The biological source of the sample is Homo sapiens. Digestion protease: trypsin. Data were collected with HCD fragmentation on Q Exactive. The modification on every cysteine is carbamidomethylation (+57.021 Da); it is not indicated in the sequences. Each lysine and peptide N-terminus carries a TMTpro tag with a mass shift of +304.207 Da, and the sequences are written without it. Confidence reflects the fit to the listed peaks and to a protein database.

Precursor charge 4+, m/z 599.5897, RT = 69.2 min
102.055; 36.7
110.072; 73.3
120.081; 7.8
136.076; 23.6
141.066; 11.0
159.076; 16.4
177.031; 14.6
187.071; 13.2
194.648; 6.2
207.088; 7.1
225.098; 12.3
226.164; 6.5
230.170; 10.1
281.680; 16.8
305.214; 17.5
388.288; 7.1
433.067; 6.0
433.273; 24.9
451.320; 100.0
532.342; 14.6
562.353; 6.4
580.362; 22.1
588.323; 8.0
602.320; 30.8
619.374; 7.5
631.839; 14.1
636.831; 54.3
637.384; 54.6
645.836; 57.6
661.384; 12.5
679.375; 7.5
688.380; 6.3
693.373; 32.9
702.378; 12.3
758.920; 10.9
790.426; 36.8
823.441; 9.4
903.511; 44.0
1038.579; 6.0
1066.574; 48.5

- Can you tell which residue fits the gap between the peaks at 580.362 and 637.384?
  Spacing 57.022 -> glycine (G), residue mass 57.021.

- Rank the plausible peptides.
  - QVEELYHSLLELGEK [very strong]

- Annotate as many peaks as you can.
  451.320 -> y1 | 110.072 -> imm. H | 645.836 -> b8^2 | 637.384 -> y3 | 636.831 -> b8-H2O^2 | 1066.574 -> b6 | 903.511 -> b5 | 790.426 -> b4 | 102.055 -> imm. E | 693.373 -> b9-H2O^2 | 602.320 -> b7^2 | 433.273 -> b1 | 136.076 -> imm. Y | 580.362 -> y2 | 305.214 -> tag ion | 281.680 -> y2-H2O^2 | 159.076 -> internal GE-CO | 532.342 -> b2 | 187.071 -> internal GE | 661.384 -> b3 | 702.378 -> b9^2 | 225.098 -> internal HS | 758.920 -> b10^2 | 823.441 -> b11^2 | 619.374 -> y3-H2O | 207.088 -> internal HS-H2O | 226.164 -> y1^2 | 562.353 -> y2-H2O | 1038.579 -> a6

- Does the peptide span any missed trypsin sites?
  Missed cleavages: none.